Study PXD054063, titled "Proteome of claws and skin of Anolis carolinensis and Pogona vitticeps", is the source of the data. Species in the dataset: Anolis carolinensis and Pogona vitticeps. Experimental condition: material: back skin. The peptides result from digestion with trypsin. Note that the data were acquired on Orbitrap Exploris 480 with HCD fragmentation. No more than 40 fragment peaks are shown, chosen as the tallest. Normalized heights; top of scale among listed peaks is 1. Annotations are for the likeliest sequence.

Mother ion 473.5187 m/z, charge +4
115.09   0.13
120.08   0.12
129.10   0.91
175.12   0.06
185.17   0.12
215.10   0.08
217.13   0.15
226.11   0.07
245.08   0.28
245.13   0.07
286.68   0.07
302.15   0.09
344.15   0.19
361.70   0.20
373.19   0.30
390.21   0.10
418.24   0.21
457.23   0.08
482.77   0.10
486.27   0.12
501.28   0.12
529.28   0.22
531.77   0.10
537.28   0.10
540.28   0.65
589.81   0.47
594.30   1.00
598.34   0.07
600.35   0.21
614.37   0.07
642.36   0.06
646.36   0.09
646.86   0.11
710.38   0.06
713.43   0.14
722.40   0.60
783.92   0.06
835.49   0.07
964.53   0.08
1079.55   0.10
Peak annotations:
120.08	Imm-F
175.12	y1
215.10	int VD
217.13	int PF-CO
245.08	int DE
245.13	int PF
302.15	int PFG
344.15	int VDE
361.70	y6(2+)
373.19	y3-NH3
390.21	y3
418.24	y7(2+)
457.23	int LVDE
482.77	y8(2+)
486.27	int PFGAL
501.28	b14(3+)
531.77	y9-NH3(2+)
537.28	y4
540.28	y9(2+)
589.81	y10(2+)
594.30	y5
600.35	b6
646.36	y11(2+)
646.86	y11(2+) M+1
710.38	y13(2+)
713.43	b7
722.40	y6
783.92	y14(2+)
835.49	y7
964.53	y8
1079.55	y9
Candidate sequences:
1) VKPFGALVDEIKGFTNR: 0.99
PTMs: none | Molecular formula: C87H139N23O24 | Calculated monoisotopic mass: 1890.0363 Da | Bonds covered: 12 of 16 | Source protein: Collagen alpha-1(VI) chain (LOC110091157, A0A6J0VGY4) | Position in protein: 56-72 | Organism: Pogona vitticeps | Measured neutral mass: 1890.046 Da